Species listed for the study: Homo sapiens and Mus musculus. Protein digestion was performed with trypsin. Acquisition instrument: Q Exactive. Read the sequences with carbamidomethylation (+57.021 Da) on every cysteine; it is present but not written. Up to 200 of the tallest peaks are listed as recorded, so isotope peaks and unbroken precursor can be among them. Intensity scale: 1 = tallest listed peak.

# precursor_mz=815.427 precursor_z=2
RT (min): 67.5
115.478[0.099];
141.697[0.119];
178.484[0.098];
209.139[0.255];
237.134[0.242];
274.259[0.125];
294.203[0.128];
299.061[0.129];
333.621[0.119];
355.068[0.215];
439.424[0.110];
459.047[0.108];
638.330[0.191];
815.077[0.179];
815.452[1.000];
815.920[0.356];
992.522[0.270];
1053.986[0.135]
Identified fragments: 237.134: b2, 638.330: b6, 992.522: b10, 209.139: a2
ID: HVGKTDPGTVFVMNK
Confidence: 0.60
Precursor neutral mass: 1628.839 Da